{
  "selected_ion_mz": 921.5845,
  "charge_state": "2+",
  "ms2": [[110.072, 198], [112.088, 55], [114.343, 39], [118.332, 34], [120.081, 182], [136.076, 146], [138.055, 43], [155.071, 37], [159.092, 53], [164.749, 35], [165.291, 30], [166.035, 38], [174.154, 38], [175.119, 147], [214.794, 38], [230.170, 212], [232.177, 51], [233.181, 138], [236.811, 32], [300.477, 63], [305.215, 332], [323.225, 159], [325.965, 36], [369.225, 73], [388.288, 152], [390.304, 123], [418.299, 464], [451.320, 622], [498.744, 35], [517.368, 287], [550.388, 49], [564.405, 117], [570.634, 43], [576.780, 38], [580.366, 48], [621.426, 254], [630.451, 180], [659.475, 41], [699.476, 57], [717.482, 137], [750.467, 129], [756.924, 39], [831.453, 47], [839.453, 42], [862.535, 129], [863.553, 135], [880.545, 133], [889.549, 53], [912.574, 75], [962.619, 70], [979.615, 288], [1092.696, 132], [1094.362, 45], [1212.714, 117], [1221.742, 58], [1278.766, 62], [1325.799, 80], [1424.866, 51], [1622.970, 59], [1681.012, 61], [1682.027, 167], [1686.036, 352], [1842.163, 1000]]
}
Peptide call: (tmtpro)-LVLSYVLEGLK(tmtpro)
P(correct): 99%
PTMs: a TMTpro tag on the N-terminus and a TMTpro tag on K11; Chemical formula: C75[13C]14H150N14[15N]4O22; Bond coverage: 10 of 10; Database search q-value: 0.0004; Protein: Erythroid differentiation-related factor 1 isoform X1 (EDRF1, A0A9F2WFB9); Position in protein: 606-616; Species: Python bivittatus; Measured neutral mass: 1841.154 Da; Residues whose order the peaks leave open: none
What each peak is:
- 1842.163: p
- 451.320: y1
- 418.299: b1
- 305.215: whole tag
- 979.615: b6
- 517.368: b2
- 621.426: y3
- 630.451: b3
- 136.076: immonium Y
- 717.482: b4
- 863.553: y5
- 880.545: b5
- 1092.696: b7
- 862.535: b5-H2O
- 750.467: y4
- 390.304: a1
- 564.405: y2
- 1212.714: y8
- 1325.799: y9
- 912.574: p-H2O++
- 962.619: y6
- 1278.766: b9
- 1221.742: b8
- 699.476: b4-H2O
- 1424.866: y10

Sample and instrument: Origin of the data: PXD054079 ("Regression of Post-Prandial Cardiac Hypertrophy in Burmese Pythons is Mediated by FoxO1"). Sample source (organism): Python bivittatus. The sample was digested using trypsin. Recorded on Q Exactive HF-X. Peaks come from MaxQuant's processed lists, in which most multiply charged fragments are given as 1+.